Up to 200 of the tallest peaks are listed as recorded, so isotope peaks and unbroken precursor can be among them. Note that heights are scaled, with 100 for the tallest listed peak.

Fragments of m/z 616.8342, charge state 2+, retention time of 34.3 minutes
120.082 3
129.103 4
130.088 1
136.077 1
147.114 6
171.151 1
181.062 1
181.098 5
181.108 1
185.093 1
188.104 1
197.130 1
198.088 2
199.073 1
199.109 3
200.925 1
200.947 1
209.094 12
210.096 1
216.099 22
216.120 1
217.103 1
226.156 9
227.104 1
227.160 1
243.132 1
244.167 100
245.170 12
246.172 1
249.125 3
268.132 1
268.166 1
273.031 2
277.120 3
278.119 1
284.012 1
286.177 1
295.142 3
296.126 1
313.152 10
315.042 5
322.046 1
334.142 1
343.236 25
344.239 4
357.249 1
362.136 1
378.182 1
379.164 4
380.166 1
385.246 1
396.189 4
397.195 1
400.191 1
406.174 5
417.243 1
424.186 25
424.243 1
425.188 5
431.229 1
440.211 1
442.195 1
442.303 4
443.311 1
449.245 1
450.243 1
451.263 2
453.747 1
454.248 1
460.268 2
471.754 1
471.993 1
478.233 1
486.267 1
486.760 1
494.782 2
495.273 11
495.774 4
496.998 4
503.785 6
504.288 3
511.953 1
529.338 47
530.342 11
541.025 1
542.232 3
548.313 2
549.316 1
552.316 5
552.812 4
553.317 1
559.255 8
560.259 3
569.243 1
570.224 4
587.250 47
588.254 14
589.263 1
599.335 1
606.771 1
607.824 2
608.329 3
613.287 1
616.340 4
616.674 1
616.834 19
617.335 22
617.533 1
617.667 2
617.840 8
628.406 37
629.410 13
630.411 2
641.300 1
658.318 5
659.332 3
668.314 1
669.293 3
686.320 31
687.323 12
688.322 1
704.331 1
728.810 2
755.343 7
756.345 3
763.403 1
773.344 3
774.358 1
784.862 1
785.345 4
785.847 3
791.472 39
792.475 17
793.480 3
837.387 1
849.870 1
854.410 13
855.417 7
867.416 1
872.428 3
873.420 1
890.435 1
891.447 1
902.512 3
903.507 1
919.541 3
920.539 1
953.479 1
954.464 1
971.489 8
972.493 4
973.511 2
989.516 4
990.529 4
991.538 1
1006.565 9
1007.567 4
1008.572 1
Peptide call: EPSQYVSVVPK - secure
Mods: none
Precursor mass error: +7.3 ppm
Matched intensity: 80%
Cleavages seen: 10 of 10
Protein match: Procollagen galactosyltransferase 2 (COLGALT2, Q8IYK4)
Protein positions: 324-334
Neutral mass: 1231.654 Da
Fragment ions: 129.103 [y1-H2O], 130.088 [y1-NH3], 136.077 [Imm-Y], 147.114 [y1], 185.093 [int(PS)], 188.104 [int(SQ-CO)], 197.130 [int(VP)], 198.088 [int(SQ-H2O)], 199.109 [a2], 209.094 [b2-H2O], 210.096 [b2-H2O 13C], 216.099 [int(SQ)], 217.103 [int(SQ) 13C], 226.156 [y2-H2O], 227.104 [b2], 227.160 [y2-H2O 13C], 244.167 [y2], 245.170 [y2 13C], 246.172 [y2 13C2], 268.166 [int(VSV-H2O)], 286.177 [int(VSV)], 295.142 [int(PSQ-H2O)], 296.126 [b3-H2O], 313.152 [int(PSQ)], 343.236 [y3], 344.239 [y3 13C], 379.164 [int(SQY)], 380.166 [int(SQY) 13C], 385.246 [int(VSVV)], 424.186 [b4-H2O], 425.188 [b4-H2O 13C], 442.195 [b4], 442.303 [y4], 443.311 [y4 13C], 449.245 [int(YVSV)], 451.263 [y8-H2O++], 460.268 [y8++], 478.233 [int(SQYV)], 494.782 [y9-H2O++], 495.273 [y9-NH3++], 495.774 [y9-NH3++ 13C], 503.785 [y9++], 504.288 [y9++ 13C], 529.338 [y5], 530.342 [y5 13C], 552.316 [y10++], 587.250 [b5-H2O], 588.254 [b5-H2O 13C], 607.824 [p-H2O++], 608.329 [p-H2O++ 13C], 616.834 [p++], 617.335 [p++ 13C], 617.840 [p++ 13C2], 628.406 [y6], 629.410 [y6 13C], 630.411 [y6 13C2], 686.320 [b6-H2O], 687.323 [b6-H2O 13C], 688.322 [b6-H2O 13C2], 704.331 [b6], 773.344 [b7-H2O], 791.472 [y7], 792.475 [y7 13C], 793.480 [y7 13C2], 872.428 [b8-H2O], 890.435 [b8], 902.512 [y8-NH3], 971.489 [b9-H2O], 972.493 [b9-H2O 13C], 1006.565 [y9], 1007.567 [y9 13C], 1008.572 [y9 13C2]

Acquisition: The specimen is from Homo sapiens. Fragmented using HCD.